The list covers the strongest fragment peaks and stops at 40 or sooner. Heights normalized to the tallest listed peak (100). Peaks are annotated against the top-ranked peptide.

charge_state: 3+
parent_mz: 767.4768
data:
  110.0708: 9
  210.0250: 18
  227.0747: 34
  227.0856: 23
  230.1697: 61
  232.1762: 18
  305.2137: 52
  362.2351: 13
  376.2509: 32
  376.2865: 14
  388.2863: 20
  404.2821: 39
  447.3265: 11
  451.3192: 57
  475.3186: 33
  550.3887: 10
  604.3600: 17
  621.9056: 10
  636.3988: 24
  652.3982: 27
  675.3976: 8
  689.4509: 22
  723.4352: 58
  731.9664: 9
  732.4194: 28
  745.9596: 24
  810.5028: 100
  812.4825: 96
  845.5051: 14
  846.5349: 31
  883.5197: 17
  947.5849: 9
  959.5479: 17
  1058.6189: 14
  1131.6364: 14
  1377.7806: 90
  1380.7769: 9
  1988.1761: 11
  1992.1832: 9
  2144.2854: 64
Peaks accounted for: y1 451.3192, y2 550.3887, y4 810.5028, y5++ 621.9056, b1 376.2509, b2 475.3186, b3 604.3600, b4 675.3976, b5 732.4194, b6 845.5051, b7 959.5479, b8 1058.6189, b9++ 745.9596, a2 447.3265, whole tag 305.2137
Likeliest peptide: [TMTpro]-AVEAGLNVK[TMTpro]PYVK[TMTpro] (high, 99%)
PTMs: a TMTpro tag on the N-terminus, a TMTpro tag on K9 and a TMTpro tag on K13; Theoretical neutral mass: 2299.4085 Da; Precursor error: +0.0 ppm; Intensity explained: 37%; Protein: Cytoplasmic aconitate hydratase (Aco1, Q63270)

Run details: Taxonomy: Rattus norvegicus. The proteins had been digested by trypsin. Recorded on Orbitrap Exploris 480. Fragments with a clear isotope pattern were recalculated as singly charged ions.